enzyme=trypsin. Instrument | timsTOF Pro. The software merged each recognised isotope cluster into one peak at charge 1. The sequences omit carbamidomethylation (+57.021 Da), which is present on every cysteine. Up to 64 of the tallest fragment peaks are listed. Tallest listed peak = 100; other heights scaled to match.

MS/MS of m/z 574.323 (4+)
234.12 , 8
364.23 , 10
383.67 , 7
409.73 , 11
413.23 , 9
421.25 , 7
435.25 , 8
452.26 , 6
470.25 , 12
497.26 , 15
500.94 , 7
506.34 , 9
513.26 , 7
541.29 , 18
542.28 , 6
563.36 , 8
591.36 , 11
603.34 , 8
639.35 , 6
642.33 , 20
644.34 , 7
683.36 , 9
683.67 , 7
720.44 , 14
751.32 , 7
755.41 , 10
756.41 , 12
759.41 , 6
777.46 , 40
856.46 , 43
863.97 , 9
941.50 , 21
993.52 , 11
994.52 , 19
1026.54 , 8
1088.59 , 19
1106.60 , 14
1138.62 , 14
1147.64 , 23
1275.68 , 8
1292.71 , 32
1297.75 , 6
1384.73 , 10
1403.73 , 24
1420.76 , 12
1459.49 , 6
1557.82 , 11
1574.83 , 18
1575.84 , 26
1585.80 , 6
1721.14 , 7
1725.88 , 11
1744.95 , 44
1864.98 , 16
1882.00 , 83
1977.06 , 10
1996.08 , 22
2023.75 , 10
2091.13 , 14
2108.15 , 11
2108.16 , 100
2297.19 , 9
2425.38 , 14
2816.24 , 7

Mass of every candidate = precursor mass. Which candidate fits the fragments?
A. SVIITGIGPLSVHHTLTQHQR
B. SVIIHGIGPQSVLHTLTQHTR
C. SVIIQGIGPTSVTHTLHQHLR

Best fit: B
Matched b and y fragment ions: 3 for A, 19 for B and 3 for C.

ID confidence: 99%
Peaks accounted for: 2108.16 (y19) | 1882.00 (y17) | 1744.95 (y16) | 856.46 (y7) | 777.46 (b8) | 1292.71 (y11) | 1575.84 (y14 13C) | 1403.73 (y12-NH3) | 941.50 (y17++) | 642.33 (y5) | 1088.59 (y9-H2O) | 1574.83 (y14) | 541.29 (y4) | 1864.98 (y17-NH3) | 497.26 (y8++) | 1106.60 (y9) | 2091.13 (y19-NH3) | 720.44 (b7) | 1420.76 (y12) | 1557.82 (y14-NH3) | 993.52 (y8) | 1977.06 (y18-H2O) | 755.41 (y6) | 364.23 (internal IIH) | 863.97 (y16-H2O++) | 413.23 (y3) | 603.34 (y10++) | 1275.68 (y11-NH3) | 421.25 (internal IIHG) | 759.41 (y13++)